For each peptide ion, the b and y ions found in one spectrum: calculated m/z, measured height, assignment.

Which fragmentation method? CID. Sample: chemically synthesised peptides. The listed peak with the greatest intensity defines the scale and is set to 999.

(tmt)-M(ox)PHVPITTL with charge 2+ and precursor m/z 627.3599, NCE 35
334.197 30 y3
355.696 110 b4^2+
377.206 70 b1
404.223 40 b5^2+
447.281 80 y4
460.765 350 b6^2+
511.289 110 b7^2+
544.334 999 y5
561.813 70 b8^2+
611.317 110 b3
643.403 50 y6
710.386 879 b4
877.514 20 y8
920.523 60 b6
1021.570 10 b7

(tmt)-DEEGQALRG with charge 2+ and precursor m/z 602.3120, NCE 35
232.140 30 y2
345.224 480 y3
416.262 70 y4
474.240 450 b2
544.320 70 y5
564.796 649 b8^2+
603.282 30 b3
660.304 130 b4
730.384 370 y7
788.362 430 b5
859.427 999 y8
972.484 190 b7

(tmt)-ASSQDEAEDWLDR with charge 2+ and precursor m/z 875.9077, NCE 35
301.207 80 b1
388.239 40 b2
403.230 20 y3
417.193 10 y6^2+
452.712 10 y7^2+
475.271 50 b3
517.233 20 y8^2+
574.746 10 y9^2+
589.309 999 y4
603.330 100 b4
682.292 20 y11^2+
704.336 300 y5
718.357 639 b5
725.808 20 y12^2+
833.379 80 y6
847.399 250 b6
904.416 140 y7
918.437 100 b7
1033.458 370 y8
1047.479 220 b8
1148.485 50 y9
1162.506 919 b9
1276.544 30 y10
1348.585 50 b10
1363.576 60 y11
1450.608 120 y12
1461.670 30 b11
1576.696 270 b12

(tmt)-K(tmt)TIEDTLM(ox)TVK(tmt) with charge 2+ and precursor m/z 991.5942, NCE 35
376.276 460 y1
469.283 90 y6^2+
475.344 80 y2
523.318 30 b5^2+
526.797 50 y7^2+
573.842 20 b6^2+
576.392 200 y3
587.428 200 b1
630.384 90 b7^2+
647.860 20 y9^2+
688.476 70 b2
698.384 10 y10^2+
703.902 30 b8^2+
723.427 60 y4
754.426 40 b9^2+
801.560 130 b3
803.960 340 b10^2+
836.511 30 y5
930.602 260 b4
937.559 889 y6
1045.629 999 b5
1052.586 110 y7
1146.677 60 b6
1181.629 70 y8
1259.761 140 b7
1294.713 30 y9
1395.760 140 y10
1406.797 70 b8
1507.844 50 b9
1606.913 290 b10

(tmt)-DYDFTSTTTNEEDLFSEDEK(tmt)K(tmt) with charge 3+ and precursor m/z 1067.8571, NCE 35
345.197 130 b1
367.270 80 y2^2+
376.276 110 y1
431.792 539 y3^2+
489.305 100 y4^2+
508.260 40 b2
553.827 70 y5^2+
597.343 110 y6^2+
623.287 809 b3
670.877 140 y7^2+
727.419 699 y8^2+
733.534 110 y2
770.356 150 b4
784.932 110 y9^2+
849.454 130 y10^2+
862.576 150 y3
871.404 220 b5
913.975 40 y11^2+
958.436 90 b6
970.996 90 y12^2+
977.603 170 y4
1021.520 240 y13^2+
1059.483 40 b7
1106.646 130 y5
1122.568 70 y15^2+
1160.531 130 b8
1166.084 220 y16^2+
1193.678 390 y6
1216.608 190 y17^2+
1261.579 70 b9
1290.142 999 y18^2+
1340.746 280 y7
1347.655 110 y19^2+
1375.621 60 b10
1413.648 110 b20^2+
1429.187 350 y20^2+
1453.830 150 y8
1504.664 150 b11
1568.857 70 y9
1633.707 40 b12
1697.900 30 y10
1748.734 300 b13
1861.818 50 b14
1940.985 10 y12

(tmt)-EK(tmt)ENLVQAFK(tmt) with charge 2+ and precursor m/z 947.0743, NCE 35
359.213 80 b1
376.276 450 y1
523.344 629 y2
524.821 30 y7^2+
536.824 50 b5^2+
586.358 100 b6^2+
589.343 10 y8^2+
594.381 559 y3
650.387 220 b7^2+
685.906 260 b8^2+
716.471 230 b2
722.440 589 y4
759.440 110 b9^2+
767.971 999 y9^2+
821.508 430 y5
845.513 470 b3
934.592 150 y6
959.556 270 b4
1048.635 559 y7
1072.640 480 b5
1171.709 849 b6
1177.678 310 y8
1299.767 869 b7
1370.804 649 b8
1517.873 639 b9
1534.936 260 y9

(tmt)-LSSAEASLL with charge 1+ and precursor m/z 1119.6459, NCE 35
343.254 120 b1
403.255 10 y4
430.286 170 b2
517.318 230 b3
588.355 440 b4
690.367 250 y7
717.398 999 b5
788.435 809 b6
875.467 919 b7
988.551 310 b8

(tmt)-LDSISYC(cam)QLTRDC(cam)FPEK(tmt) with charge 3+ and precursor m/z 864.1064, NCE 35
301.689 37 y3^2+
343.254 86 b1
375.223 25 y4^2+
376.276 296 y1
455.239 25 y5^2+
458.281 407 b2
505.318 37 y2
545.313 123 b3
590.803 37 y7^2+
602.371 333 y3
641.327 62 y8^2+
658.397 136 b4
697.869 86 y9^2+
745.429 148 b5
749.440 234 y4
761.898 74 y10^2+
783.911 86 b11^2+
841.913 579 y11^2+
908.493 111 b6
909.470 222 y5
921.440 123 b13^2+
923.445 123 y12^2+
966.961 308 y13^2+
994.974 185 b14^2+
1023.503 111 y14^2+
1024.497 148 y6
1043.500 37 b15^2+
1067.019 999 y15^2+
1068.523 493 b7
1108.022 308 b16^2+
1124.532 308 y16^2+
1196.582 86 b8
1281.646 25 y8
1309.666 49 b9
1410.714 37 b10
1681.842 25 b12
1682.819 37 y11

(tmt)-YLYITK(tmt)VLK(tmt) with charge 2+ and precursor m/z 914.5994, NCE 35
376.276 719 y1
393.234 470 b1
473.347 100 y4^2+
489.360 430 y2
506.318 609 b2
523.871 100 y5^2+
580.413 170 y6^2+
588.428 410 y3
620.889 200 b6^2+
661.944 290 y7^2+
669.381 999 b3
670.423 759 b7^2+
718.486 430 y8^2+
726.965 539 b8^2+
782.465 729 b4
883.513 450 b5
945.686 410 y4
1046.734 989 y5
1159.818 639 y6
1240.771 360 b6
1322.881 779 y7
1339.839 470 b7
1435.965 420 y8
1452.923 569 b8

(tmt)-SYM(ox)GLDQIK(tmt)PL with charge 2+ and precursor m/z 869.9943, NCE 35
586.413 95 y3
755.921 999 b9^2+
827.555 238 y5
912.433 238 b6
1153.576 95 b8

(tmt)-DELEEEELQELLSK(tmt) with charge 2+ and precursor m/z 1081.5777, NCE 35
345.197 170 b1
376.276 140 y1
463.308 450 y2
474.240 380 b2
576.392 370 y3
587.324 300 b3
689.476 470 y4
716.366 599 b4
818.518 430 y5
844.961 30 y12^2+
845.409 609 b5
946.577 480 y6
974.452 619 b6
1059.661 250 y7
1103.494 999 b7
1188.704 549 y8
1216.578 619 b8
1317.746 470 y9
1344.637 450 b9
1446.789 440 y10
1473.679 619 b10
1575.832 280 y11
1586.763 519 b11
1688.916 230 y12
1699.848 300 b12
1786.880 90 b13
1817.958 160 y13